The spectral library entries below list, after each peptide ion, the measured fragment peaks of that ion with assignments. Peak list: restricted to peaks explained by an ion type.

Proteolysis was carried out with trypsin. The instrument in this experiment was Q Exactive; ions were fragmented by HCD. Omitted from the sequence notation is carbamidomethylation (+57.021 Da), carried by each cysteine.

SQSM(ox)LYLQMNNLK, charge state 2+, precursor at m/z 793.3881
1306.686 : 18.19 (y11-CH4SO)
1136.613 : 17.52 (y9)
1023.531 : 42.68 (y8)
860.471 : 63.87 (y7)
747.387 : 26.15 (y6)
730.360 : 24.84 (y6-NH3)
619.325 : 53.17 (y5)
602.296 : 12.66 (y5-NH3)
488.283 : 35.33 (y4)
471.258 : 17.03 (y4-NH3)
432.154 : 23.65 (b4-H2O)
374.239 : 25.95 (y3)
360.133 : 15.81 (internal MNN)
357.213 : 11.80 (y3-NH3)
348.159 : 35.74 (internal SM(ox)L)
342.177 : 11.29 (internal NNL)
330.148 : 12.77 (internal SM(ox)L-H2O)
303.131 : 26.27 (b3)
285.120 : 31.91 (b3-H2O)
277.155 : 15.14 (internal LY)
260.197 : 16.88 (y2)
249.160 : 19.36 (internal LY-CO)
246.091 : 12.43 (internal MN)
242.151 : 22.40 (internal LQ)
235.075 : 61.57 (internal SM(ox))
229.094 : 15.20 (internal NN)
216.098 : 100.00 (b2)
199.072 : 20.57 (b2-NH3)
198.088 : 12.32 (b2-H2O)
147.113 : 32.64 (y1)
136.076 : 21.23 (immonium Y)
130.087 : 20.56 (y1-NH3)
129.102 : 21.84 (y1-H2O)
How sure: secure

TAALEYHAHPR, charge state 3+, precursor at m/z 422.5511
909.433 : 13.35 (y7)
892.408 : 2.47 (y7-NH3)
780.391 : 16.74 (y6)
617.326 : 22.77 (y5)
547.281 : 3.05 (y9 2+)
511.761 : 2.69 (y8 2+)
480.267 : 37.40 (y4)
455.216 : 3.99 (y7 2+)
446.212 : 6.58 (y7-H2O 2+)
430.168 : 3.69 (internal EYH)
412.159 : 3.97 (internal EYH-H2O)
409.230 : 17.29 (y3)
392.205 : 2.33 (y3-NH3)
390.699 : 10.47 (y6 2+)
372.165 : 3.33 (internal YHA)
314.171 : 3.89 (internal ALE)
309.167 : 22.57 (y5 2+)
301.129 : 10.18 (internal YH)
273.134 : 2.62 (internal YH-CO)
272.171 : 36.55 (y2)
256.165 : 3.76 (internal AAL)
255.145 : 10.22 (y2-NH3)
244.129 : 3.15 (b3)
243.134 : 8.61 (internal LE)
235.119 : 3.09 (internal HP)
215.139 : 3.43 (internal LE-CO)
209.103 : 8.59 (internal HA)
185.128 : 20.14 (internal AL)
175.119 : 17.60 (y1)
173.092 : 38.62 (b2)
157.133 : 34.35 (internal AL-CO)
155.081 : 3.75 (b2-H2O)
145.097 : 100.00 (a2)
143.081 : 3.34 (internal AA)
136.076 : 9.16 (immonium Y)
115.087 : 6.60 (internal AA-CO)
110.071 : 30.22 (immonium H)
102.055 : 3.68 (immonium E)
How sure: secure